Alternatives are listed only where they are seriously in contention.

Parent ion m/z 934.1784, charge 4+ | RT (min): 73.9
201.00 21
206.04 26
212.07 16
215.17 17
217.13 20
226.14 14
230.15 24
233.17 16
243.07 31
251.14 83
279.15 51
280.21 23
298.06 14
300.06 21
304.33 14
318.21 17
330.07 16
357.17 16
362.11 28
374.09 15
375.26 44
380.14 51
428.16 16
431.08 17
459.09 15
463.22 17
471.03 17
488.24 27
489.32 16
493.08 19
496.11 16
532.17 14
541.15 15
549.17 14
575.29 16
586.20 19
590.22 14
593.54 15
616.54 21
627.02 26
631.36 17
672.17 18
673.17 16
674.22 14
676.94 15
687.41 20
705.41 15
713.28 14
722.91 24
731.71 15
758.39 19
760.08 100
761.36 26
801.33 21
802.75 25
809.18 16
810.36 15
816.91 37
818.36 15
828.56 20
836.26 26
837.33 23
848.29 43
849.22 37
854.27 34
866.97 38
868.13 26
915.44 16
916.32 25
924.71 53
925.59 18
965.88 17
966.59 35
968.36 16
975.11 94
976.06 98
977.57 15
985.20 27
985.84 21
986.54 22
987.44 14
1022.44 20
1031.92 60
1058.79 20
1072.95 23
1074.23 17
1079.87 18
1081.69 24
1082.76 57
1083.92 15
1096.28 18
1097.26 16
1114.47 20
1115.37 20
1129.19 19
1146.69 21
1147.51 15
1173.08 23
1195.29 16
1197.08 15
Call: MFTMDDLNQMDTQTLTDTLGSIFEHSSWIAER (confidence 99%)
Modified residues: none; Chemical formula: C160H245N41O56S3; Calculated monoisotopic mass: 3732.6746 Da; Intensity explained: 31%; Backbone bonds with an ion: 15 of 31; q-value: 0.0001; Source protein: Uric acid degradation bifunctional protein PucL (pucL, O32141); Residues: 1-32; Protein's organism: Bacillus subtilis; Measured neutral mass: 3732.684 Da
Annotated peaks:
* 375.26 = y3
* 488.24 = y4
* 761.36 = y6
* 848.29 = y7
* 1114.47 = y9
* 760.08 = y13^2+
* 866.97 = y15^2+
* 924.71 = y16^2+
* 975.11 = y17^2+
* 1031.92 = y18^2+
* 279.15 = b2
* 380.14 = b3
* 854.27 = b7
* 968.36 = b8
* 1096.28 = b9
* 357.17 = y3-18
* 251.14 = a2

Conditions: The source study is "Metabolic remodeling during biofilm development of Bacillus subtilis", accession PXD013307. Species sampled: Bacillus subtilis subsp. subtilis NCIB 3610 = ATCC 6051 = DSM 10. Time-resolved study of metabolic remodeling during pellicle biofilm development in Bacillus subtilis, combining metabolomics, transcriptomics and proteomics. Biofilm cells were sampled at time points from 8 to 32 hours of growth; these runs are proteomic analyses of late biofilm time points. Experimental condition: strain: NCIB 3610; material: pellicle biofilm cells; time: 32 h. Cleaved with trypsin. Fragment ions were generated by HCD. Fragment masses are of low resolution, good to about 0.5 m/z.